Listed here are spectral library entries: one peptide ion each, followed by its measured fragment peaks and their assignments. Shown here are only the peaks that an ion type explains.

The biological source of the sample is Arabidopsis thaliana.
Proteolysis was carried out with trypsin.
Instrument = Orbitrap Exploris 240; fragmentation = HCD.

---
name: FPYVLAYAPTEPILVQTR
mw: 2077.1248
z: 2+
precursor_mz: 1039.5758
msms:
- [120.081, 100, "immonium F"]
- [136.076, 74, "immonium Y"]
- [175.120, 13, "y1"]
- [217.135, 18, "a2"]
- [245.130, 11, "b2"]
- [360.193, 29, "int. PYV"]
- [408.195, 20, "b3"]
- [473.278, 13, "int. PYVL"]
- [479.265, 15, "a4"]
- [507.259, 18, "b4"]
- [1153.664, 92, "y10"]
- [1224.696, 53, "y11"]
- [1387.764, 35, "y12"]
- [1458.812, 35, "y13"]
- [1571.889, 26, "y14"]
Posterior probability: 99%

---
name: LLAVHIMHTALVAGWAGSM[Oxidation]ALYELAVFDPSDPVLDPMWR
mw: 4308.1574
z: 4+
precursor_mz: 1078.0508
msms:
- [120.081, 62, "immonium F"]
- [136.076, 55, "immonium Y"]
- [159.092, 41, "immonium W"]
- [175.120, 24, "y1"]
- [293.113, 13, "int. YE"]
- [300.121, 31, "int. DPS"]
- [544.302, 17, "b10 2+"]
- [589.293, 100, "y4"]
- [600.855, 25, "b11 2+"]
- [656.821, 28, "y11 2+"]
- [704.319, 26, "y5"]
- [714.414, 28, "b14 2+"]
- [817.408, 21, "y6"]
- [842.983, 23, "b16 2+"]
- [1013.531, 82, "y8"]
- [1016.562, 18, "b9"]
- [1024.023, 46, "b20 2+"]
- [1080.583, 23, "b21 2+"]
- [1128.549, 14, "y9"]
- [1226.645, 22, "b23 2+"]
- [1283.187, 16, "b24 2+"]
- [1299.751, 15, "b12"]
- [1312.647, 59, "y11"]
- [1318.687, 36, "b25 2+"]
- [1574.719, 27, "y13"]
Posterior probability: 99%

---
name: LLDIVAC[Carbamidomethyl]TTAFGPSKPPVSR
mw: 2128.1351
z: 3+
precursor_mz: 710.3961
msms:
- [120.081, 100, "immonium F"]
- [175.119, 19, "y1"]
- [199.181, 92, "a2"]
- [227.176, 41, "b2"]
- [313.190, 26, "int. PSK"]
- [328.187, 14, "int. DIV"]
- [342.204, 84, "b3"]
- [555.327, 61, "y5"]
- [752.888, 25, "y14 2+"]
- [788.407, 46, "y15 2+"]
- [837.937, 34, "y16 2+"]
- [838.437, 38, "y16 2+ 13C"]
- [867.516, 25, "y8"]
- [924.530, 54, "y9"]
- [951.995, 24, "y18 2+"]
- [952.493, 42, "y18 2+ 13C"]
- [1071.592, 33, "y10"]
- [1142.640, 17, "y11"]
- [1226.667, 16, "y12-NH3"]
- [1344.732, 13, "y13"]
Posterior probability: 90%